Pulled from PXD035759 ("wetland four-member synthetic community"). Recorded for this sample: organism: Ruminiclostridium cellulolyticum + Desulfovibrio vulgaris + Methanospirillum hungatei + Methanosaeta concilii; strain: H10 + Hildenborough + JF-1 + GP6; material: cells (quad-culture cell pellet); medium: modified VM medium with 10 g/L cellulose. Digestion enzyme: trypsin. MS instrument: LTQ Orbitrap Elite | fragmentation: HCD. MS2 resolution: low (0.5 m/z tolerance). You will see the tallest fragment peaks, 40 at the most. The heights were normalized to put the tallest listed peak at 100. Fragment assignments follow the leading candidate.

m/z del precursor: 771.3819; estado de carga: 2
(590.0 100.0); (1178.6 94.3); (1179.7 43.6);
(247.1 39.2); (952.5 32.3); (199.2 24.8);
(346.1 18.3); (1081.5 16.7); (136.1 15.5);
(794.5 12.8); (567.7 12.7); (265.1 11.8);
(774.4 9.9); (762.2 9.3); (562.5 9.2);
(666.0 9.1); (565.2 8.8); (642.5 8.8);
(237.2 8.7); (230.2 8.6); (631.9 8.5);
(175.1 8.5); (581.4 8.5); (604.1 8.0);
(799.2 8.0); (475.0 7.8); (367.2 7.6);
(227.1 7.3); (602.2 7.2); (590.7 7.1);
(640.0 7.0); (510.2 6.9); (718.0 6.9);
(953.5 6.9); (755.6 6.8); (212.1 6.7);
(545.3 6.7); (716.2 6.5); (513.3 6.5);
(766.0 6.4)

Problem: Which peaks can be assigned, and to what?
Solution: 175.1 (y1 +R); 565.2 (y5); 794.5 (y7 +QT); 952.5 (y9 +GT); 1081.5 (y10 +E); 1178.6 (y11 +P); 590.0 (y11++); 265.1 (b2 +YT); 247.1 (b2-H2O); 346.1 (b3-H2O); 237.2 (a2); 762.2 (parent-H2O++); 953.5 (y9 M+1); 1179.7 (y11 M+1)

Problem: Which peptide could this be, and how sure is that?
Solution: YTVPEGTQTGSVFR
Certainty: 0.99
Next best: none